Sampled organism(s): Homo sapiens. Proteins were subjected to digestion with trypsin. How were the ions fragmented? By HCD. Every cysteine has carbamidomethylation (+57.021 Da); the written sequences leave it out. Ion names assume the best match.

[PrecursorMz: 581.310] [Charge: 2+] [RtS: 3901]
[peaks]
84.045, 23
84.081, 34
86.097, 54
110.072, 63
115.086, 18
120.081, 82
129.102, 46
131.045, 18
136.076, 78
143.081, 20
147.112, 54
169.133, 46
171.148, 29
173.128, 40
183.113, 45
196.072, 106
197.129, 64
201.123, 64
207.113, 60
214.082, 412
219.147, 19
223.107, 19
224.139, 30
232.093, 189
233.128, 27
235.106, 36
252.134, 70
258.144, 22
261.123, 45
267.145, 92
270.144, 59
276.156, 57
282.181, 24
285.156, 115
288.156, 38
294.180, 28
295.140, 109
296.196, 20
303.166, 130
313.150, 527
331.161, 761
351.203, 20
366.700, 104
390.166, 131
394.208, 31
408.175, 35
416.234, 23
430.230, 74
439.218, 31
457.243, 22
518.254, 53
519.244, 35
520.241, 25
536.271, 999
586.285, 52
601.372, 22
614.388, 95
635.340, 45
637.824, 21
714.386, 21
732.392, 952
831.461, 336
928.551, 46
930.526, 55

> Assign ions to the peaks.
ion	m/z
y1 +K	147.11
y2 +E	276.16
y3 +Y	439.22
y4 +P	536.27
y5 +V	635.34
y6 +P	732.39
y6^2+	366.70
y7 +V	831.46
y7^2+	416.23
y8 +V	930.53
b1 +[+43.0058]-S	131.05
b2 +T	232.09
b3 +V	331.16
b4 +V	430.23
y1-H2O	129.10
y2-H2O	258.14
y4-NH3	519.24
y6-H2O	714.39
b2-H2O	214.08
b3-H2O	313.15
a3	303.17
internal VP-CO	169.13
internal TV-CO	173.13
internal TV-H2O	183.11
internal VP	197.13
internal TV	201.12
internal PY-CO	233.13
internal PY	261.12
internal PVP	294.18
internal VVP	296.20
internal PYE	390.17
internal PVPY	457.24
internal PVPYE	586.29
immonium E-H2O	84.05
immonium K-NH3	84.08
immonium Y	136.08

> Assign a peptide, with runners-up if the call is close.
1) [+43.0058]-STVVPVPYEK 99%

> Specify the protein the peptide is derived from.
General transcription factor II-I (GTF2I, P78347), residues 131 to 140.

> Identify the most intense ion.
Assignment for m/z 536.271: y4, i.e. the last 4 residues (PYEK), charge 1+.